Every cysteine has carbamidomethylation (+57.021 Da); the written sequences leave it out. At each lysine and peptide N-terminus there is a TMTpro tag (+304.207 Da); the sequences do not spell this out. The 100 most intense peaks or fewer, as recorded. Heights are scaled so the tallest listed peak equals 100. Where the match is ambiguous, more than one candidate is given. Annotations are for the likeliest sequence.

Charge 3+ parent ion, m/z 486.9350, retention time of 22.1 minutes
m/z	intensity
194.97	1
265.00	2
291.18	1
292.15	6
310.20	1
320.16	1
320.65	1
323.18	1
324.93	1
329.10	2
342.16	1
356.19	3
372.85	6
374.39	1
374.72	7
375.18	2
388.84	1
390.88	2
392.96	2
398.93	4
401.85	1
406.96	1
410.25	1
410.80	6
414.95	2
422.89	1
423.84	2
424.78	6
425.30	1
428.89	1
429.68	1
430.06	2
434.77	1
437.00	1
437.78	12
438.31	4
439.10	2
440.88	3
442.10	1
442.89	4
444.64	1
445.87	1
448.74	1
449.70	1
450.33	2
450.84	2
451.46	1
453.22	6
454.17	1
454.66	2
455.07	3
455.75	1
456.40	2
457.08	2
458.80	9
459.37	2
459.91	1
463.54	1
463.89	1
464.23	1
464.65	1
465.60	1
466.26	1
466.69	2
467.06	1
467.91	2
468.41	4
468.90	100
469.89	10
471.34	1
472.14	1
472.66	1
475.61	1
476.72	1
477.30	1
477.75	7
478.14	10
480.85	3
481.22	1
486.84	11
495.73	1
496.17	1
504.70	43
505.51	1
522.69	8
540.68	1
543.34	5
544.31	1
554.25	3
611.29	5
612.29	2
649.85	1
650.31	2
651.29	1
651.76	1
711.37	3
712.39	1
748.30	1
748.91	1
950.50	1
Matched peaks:
- 554.25: y5
- 611.29: y6 +G
- 374.72: y7^2+ +H
- 458.80: y9^2+ +PA
- 543.34: b2 +TH
- 711.37: b4 +PA
- 356.19: b4^2+
- 424.78: b5^2+ +H
- 453.22: b6^2+ +G
- 544.31: b2 isotope
- 612.29: y6 isotope
- 712.39: b4 isotope
Potential peptides: {"THPAHGPPANR": "strong"}
Modified residues: only the fixed ones | Formula: C57[13C]7H100N20[15N]2O17 | Mass error: +1.3 ppm | Share of listed intensity explained: 14% | Neutral mass: 1457.783 Da | Residues the ladder does not order: T1-H2, P3-A4, P7-R11

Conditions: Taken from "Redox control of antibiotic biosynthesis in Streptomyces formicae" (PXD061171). The sample originates from Streptomyces formicae. Conditions of this sample: material: whole-cell biomass; medium: SFM agar; time: 5 days growth. The proteins underwent trypsin digestion. Instrument: Orbitrap Eclipse, CID. Expect fragment mass errors of up to 0.5 m/z.